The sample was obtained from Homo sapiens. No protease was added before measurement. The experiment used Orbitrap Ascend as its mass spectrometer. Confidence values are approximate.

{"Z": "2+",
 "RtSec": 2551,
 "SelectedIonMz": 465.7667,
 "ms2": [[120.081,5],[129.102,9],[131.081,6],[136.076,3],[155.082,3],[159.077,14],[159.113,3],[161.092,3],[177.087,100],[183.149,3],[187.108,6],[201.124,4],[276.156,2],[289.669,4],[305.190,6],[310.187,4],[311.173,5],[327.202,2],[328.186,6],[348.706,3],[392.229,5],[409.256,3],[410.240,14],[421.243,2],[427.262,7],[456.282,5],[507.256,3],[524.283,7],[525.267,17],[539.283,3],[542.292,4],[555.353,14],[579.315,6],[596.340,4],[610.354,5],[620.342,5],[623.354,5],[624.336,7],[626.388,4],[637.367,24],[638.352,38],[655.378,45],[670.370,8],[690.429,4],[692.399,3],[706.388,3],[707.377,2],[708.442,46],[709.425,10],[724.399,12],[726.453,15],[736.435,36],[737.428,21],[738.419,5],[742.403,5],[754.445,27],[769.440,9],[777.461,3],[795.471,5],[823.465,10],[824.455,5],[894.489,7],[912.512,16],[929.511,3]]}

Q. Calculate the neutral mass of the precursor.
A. Result 929.519 Da; calc: (m/z − 1.00728) × 2.

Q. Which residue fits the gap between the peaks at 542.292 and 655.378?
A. The match is leucine or isoleucine (L/I): gap 113.086, residue mass 113.084.

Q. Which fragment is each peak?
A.
y2 177.087
y3 276.156
b4 427.262
b5 542.292
b6 655.378
b7 754.445
b8^2 421.243
y2-H2O 159.077
b3-H2O 310.187
b3-NH3 311.173
b4-H2O 409.256
b4-NH3 410.240
b5-H2O 524.283
b5-NH3 525.267
b6-H2O 637.367
b6-NH3 638.352
b7-H2O 736.435
b7-NH3 737.428
b8-H2O 823.465
b8-NH3 824.455
a7 726.453
int(VS-CO) 159.113
int(VS) 187.108
int(VDL) 328.186
int(KVDL) 456.282

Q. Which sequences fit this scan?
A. QAKVDLVSA
Match confidence: confident

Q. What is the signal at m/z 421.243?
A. m/z 421.243 = b8^2; the first 8 residues (QAKVDLVS), charge 2+.

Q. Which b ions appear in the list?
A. b4, b5, b6, b7 and b8.

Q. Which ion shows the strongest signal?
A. The peak at m/z 177.087 comes from y2, that is, the last 2 residues (SA), charge 1+.